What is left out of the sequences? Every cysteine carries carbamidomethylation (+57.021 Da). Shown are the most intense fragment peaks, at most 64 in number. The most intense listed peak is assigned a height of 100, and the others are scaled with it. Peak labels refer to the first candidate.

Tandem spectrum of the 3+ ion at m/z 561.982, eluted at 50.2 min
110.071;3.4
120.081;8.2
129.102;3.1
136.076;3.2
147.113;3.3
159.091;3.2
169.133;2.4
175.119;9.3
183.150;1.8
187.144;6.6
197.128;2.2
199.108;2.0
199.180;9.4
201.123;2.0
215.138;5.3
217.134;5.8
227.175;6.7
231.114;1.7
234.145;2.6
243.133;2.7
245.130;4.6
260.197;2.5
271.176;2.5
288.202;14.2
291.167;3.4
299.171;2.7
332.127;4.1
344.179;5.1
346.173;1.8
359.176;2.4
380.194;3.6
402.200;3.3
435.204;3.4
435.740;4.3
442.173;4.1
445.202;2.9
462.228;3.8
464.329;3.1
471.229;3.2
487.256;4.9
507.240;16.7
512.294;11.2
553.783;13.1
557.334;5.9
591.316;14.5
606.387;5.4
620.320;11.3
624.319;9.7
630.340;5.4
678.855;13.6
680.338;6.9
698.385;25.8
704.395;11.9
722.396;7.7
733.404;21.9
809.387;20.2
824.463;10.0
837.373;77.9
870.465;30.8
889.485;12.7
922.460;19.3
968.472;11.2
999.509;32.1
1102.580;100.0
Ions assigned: 147.113 y1; 234.145 y2; 291.167 y3; 507.240 y5; 620.320 y6; 733.404 y7; 870.465 y8; 435.740 y8^2; 999.509 y9; 630.340 y11^2; 678.855 y12^2; 227.175 b2; 129.102 y1-H2O; 402.200 y4-H2O; 199.180 a2; 346.173 internal TPF; 380.194 internal LEH; 487.256 internal PFLE; 110.071 imm. H; 120.081 imm. F
Interpretation: LLTPFLEHLISEGSK (very high, 99%)
Share of listed intensity explained: 29% | Bonds covered: 11 of 14 | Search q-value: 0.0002 | Observed mass: 1682.924 Da | Order not fixed by the main ion series: F5-L6, S11-E12

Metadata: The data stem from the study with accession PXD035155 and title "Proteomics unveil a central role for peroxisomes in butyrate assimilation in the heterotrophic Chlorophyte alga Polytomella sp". organism=Polytomella sp. SAG 198.80. The proteins underwent trypsin digestion. For these measurements the instrument was Q Exactive HF.